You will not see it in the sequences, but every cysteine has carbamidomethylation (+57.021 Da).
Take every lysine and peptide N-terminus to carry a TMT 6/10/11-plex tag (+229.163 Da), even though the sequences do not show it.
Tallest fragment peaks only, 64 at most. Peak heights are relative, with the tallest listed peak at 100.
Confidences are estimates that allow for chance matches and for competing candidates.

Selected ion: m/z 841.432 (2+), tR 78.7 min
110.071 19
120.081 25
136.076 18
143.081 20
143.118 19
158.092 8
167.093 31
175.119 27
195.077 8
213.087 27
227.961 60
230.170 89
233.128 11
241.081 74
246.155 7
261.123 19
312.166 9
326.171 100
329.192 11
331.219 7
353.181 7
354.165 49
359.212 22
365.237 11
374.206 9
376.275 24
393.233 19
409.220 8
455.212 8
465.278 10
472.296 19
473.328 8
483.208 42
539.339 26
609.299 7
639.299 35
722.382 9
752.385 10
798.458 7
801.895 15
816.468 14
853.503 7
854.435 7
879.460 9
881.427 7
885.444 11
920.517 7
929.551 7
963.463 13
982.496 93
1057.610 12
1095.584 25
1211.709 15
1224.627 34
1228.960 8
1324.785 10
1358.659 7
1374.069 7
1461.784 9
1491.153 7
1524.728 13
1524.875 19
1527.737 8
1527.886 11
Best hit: YMDIEFDYK
Confidence in the match: 90%
Other candidates: n/a
Formula: C73[13C]8H118N12[15N]2O22S
Monoisotopic mass: 1680.8475 Da
Share of listed intensity explained: 20%
Bonds covered: 6 of 8
Taxon: Drosophila melanogaster
Stretches of unproven order: M2-D3, F6-D7
Assigned peaks: y1 = 376.275 | y2 = 539.339 | b1 = 393.233 | b3 = 639.299 | b4 = 752.385 | b5 = 881.427 | a1 = 365.237 | immonium F = 120.081 | immonium Y = 136.076 | intact tag = 230.170

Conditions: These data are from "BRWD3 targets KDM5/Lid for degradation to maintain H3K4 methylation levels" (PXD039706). Origin (species): Drosophila melanogaster. Recorded for this sample: material: embryos; time: 18-24 h after egg laying; extract: anti-HA immunoprecipitation; mixed conditions: BRWD3-HA IP and Oregon-R control IP, 3 replicates each. Proteins were cut into peptides with trypsin. The instrument was Orbitrap Fusion, and the fragmentation method was HCD.